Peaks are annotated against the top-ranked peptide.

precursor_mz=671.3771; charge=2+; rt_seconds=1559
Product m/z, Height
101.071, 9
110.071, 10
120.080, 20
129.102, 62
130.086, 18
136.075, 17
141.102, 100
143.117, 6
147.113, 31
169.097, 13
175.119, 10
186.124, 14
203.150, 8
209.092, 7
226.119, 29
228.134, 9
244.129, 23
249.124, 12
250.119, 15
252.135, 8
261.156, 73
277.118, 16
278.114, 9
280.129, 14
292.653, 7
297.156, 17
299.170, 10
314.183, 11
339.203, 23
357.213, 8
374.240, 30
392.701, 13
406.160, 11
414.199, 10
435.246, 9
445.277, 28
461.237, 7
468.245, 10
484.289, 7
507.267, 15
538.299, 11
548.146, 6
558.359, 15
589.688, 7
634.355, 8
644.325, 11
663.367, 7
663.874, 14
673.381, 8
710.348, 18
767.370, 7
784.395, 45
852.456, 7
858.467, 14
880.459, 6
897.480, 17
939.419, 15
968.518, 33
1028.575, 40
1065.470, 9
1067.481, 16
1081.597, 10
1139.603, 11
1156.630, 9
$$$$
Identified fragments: {"147.113": "y1 +K", "261.156": "y2 +N", "374.240": "y3 +L", "445.277": "y4 +A", "558.359": "y5 +I", "673.381": "y6 +D", "858.467": "y8 +AN", "1028.575": "y10 +GL", "1156.630": "y11 +Q", "314.183": "b2 +K(+57.02)Q", "484.289": "b4 +GL", "784.395": "b7 +AND", "392.701": "b7++", "897.480": "b8 +I", "968.518": "b9 +A", "1081.597": "b10 +L", "129.102": "y1-H2O", "130.086": "y1-NH3", "244.129": "y2-NH3", "357.213": "y3-NH3", "1139.603": "y11-NH3", "297.156": "b2-NH3", "538.299": "b5-NH3", "767.370": "b7-NH3", "880.459": "b8-NH3", "228.134": "internal LN", "299.170": "internal QGL", "414.199": "internal LAND", "101.071": "immonium Q"}
Leading candidate: K(+57.02)QGLANDIALNK
Reliability: 75%
Close rivals: (+57.02)-KQGLANDIALNK (15%)
Same sequence; the site is what is uncertain.
Precursor neutral mass: 1340.740 Da

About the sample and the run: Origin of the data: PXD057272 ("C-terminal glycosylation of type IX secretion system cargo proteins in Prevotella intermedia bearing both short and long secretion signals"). Material from Prevotella intermedia ATCC 25611 = DSM 20706 was analysed. Sample details: strain: ATCC 25611; medium: brain-heart infusion and tryptic soy broth with hemin, vitamin K and cysteine; time: 24 h growth. The sample was digested using trypsin. Instrument | Orbitrap Fusion Lumos.